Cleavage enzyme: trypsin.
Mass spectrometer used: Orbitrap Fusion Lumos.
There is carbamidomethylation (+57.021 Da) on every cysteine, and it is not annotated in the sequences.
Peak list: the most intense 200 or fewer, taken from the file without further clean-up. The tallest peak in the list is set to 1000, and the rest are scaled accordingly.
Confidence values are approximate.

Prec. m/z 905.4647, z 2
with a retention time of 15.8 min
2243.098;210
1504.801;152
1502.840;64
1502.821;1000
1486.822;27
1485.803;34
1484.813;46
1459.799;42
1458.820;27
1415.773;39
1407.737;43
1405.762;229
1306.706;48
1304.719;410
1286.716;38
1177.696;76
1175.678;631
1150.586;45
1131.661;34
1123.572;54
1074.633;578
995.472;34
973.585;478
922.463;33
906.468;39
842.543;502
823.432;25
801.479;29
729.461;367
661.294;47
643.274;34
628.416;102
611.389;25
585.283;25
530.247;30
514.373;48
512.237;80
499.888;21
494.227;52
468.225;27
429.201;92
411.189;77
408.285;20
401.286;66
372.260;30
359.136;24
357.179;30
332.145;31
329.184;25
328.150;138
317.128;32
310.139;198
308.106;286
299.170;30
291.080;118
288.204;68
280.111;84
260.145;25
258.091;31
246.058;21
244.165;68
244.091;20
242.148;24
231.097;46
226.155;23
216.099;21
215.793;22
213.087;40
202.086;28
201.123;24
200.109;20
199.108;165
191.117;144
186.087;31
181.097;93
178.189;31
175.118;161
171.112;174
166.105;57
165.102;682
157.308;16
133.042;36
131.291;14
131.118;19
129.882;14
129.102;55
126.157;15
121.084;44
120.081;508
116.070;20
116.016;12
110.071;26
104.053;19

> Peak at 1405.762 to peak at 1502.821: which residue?
The match is proline (P): gap 97.059, residue mass 97.053.

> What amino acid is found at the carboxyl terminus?
The residue is arginine (R).

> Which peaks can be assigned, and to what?
175.12 [y1+]; 288.20 [y2+]; 401.29 [y3+]; 514.37 [y4+]; 628.42 [y5+]; 729.46 [y6+]; 842.54 [y7+]; 973.59 [y8+]; 1074.63 [y9+]; 1175.68 [y10+]; 1304.72 [y11+]; 1405.76 [y12+]; 1502.82 [y13+]; 308.11 [b2+]; 611.39 [y5-NH3+]; 1286.72 [y11-H2O+]; 1484.81 [y13-H2O+]; 280.11 [a2+]; 171.11 [int PT-CO]; 181.10 [int PT-H2O]; 199.11 [int PT]; 213.09 [int TE-H2O]; 216.10 [int TN]; 231.10 [int TE]; 258.09 [int CP]; 310.14 [int PTE-H2O]; 328.15 [int PTE]; 329.18 [int LTN]; 332.15 [int TET]; 359.14 [int CPT]; 530.25 [int PTETT]; 104.05 [Imm-M]; 120.08 [Imm-F]; 133.04 [Imm-C(cam)]; 121.08 [Imm-F isotope]; 200.11 [int PT isotope]

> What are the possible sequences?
{"FCPTETTMLTNILLR": "confident, 99%"}

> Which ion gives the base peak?
The signal at m/z 1502.821 corresponds to y13+, namely the last 13 residues (PTETTMLTNILLR), charge 1+.

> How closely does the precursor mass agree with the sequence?
The deviation from the calculated m/z of 905.4655 is -0.9 ppm.

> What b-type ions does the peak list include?
b2.

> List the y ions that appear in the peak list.
y1, y2, y3, y4, y5, y6, y7, y8, y9, y10, y11, y12 and y13.